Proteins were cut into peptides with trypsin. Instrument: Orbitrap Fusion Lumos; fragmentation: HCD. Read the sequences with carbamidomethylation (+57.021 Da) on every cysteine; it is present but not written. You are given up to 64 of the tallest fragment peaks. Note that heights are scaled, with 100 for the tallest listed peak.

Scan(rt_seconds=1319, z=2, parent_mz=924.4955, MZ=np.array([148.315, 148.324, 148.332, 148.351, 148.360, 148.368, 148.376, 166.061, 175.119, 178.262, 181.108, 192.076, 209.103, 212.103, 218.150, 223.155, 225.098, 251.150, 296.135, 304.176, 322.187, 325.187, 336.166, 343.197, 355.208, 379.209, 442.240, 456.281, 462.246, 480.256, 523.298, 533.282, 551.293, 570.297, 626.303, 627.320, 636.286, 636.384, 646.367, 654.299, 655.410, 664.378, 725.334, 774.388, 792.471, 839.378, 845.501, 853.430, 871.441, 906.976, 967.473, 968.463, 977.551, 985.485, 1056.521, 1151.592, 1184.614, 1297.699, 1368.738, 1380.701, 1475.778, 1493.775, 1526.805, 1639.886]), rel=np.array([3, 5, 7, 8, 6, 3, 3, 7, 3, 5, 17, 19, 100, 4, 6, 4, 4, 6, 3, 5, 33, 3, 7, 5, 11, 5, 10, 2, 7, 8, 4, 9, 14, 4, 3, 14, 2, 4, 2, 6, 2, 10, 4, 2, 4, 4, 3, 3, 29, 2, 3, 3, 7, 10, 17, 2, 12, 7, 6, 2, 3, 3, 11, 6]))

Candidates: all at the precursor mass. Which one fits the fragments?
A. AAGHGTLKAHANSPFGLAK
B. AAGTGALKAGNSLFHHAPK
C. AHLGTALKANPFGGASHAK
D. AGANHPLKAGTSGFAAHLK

AHLGTALKANPFGGASHAK, choice C.

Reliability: 0.99
Ions assigned: 218.150 is y2 +AK, 355.208 is y3 +H, 442.240 is y4 +S, 570.297 is y6 +GA, 627.320 is y7 +G, 774.388 is y8 +F, 871.441 is y9 +P, 985.485 is y10 +N, 1056.521 is y11 +A, 1184.614 is y12 +K, 1297.699 is y13 +L, 1368.738 is y14 +A, 1526.805 is y16 +GT, 1639.886 is y17 +L, 209.103 is b2 +AH, 322.187 is b3 +L, 379.209 is b4 +G, 480.256 is b5 +T, 551.293 is b6 +A, 664.378 is b7 +L, 792.471 is b8 +K, 977.551 is b10 +AN, 1493.775 is b16, 853.430 is y9-H2O, 967.473 is y10-H2O, 968.463 is y10-NH3, 304.176 is b3-H2O, 462.246 is b5-H2O, 533.282 is b6-H2O, 646.367 is b7-H2O, 845.501 is b9-H2O, 1475.778 is b16-H2O, 181.108 is a2, 523.298 is a6, 636.384 is a7, 212.103 is NP internal, 223.155 is HL-CO internal, 225.098 is SH internal, 251.150 is HL internal, 296.135 is ASH internal, 343.197 is LGTA internal